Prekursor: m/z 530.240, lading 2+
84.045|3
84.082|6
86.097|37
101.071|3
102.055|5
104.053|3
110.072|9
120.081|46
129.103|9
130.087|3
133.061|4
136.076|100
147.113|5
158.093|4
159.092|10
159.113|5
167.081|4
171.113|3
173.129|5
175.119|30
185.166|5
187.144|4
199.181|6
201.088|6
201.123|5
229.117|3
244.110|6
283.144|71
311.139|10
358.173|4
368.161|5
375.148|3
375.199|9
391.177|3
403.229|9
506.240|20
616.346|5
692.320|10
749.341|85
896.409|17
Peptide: YFGWMAER (99%)
Modified residues: none; Matched intensity: 78%; Observed mass: 1058.465 Da
Peaks accounted for: 136.076 imm. Y, 749.341 y6, 283.144 a2, 120.081 imm. F, 175.119 y1, 506.240 y4, 896.409 y7, 159.092 imm. W, 311.139 b2, 692.320 y5, 375.199 y3, 244.110 int(GW), 201.088 int(AE), 102.055 imm. E, 368.161 b3, 358.173 y3-17, 158.093 y1-17, 104.053 imm. M, 375.148 int(GWM), 391.177 int(FGW), 84.045 imm. E-18

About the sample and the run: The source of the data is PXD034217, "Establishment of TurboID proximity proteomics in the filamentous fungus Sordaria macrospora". Taxonomy: Sordaria macrospora. The study establishes TurboID-based proximity labeling (BioID) in the filamentous fungus Sordaria macrospora, using the STRIPAK complex interactor SCI1 as bait. Four biological replicates of a deletion strain complemented with SCI1-TurboID and four of a control strain expressing free TurboID were biotin-boosted, and biotinylated proteins were affinity-enriched and quantified label-free. The protease used was trypsin. The measurements were made on Q Exactive HF. Where isotope peaks gave a fragment's charge, it was converted to its singly charged m/z.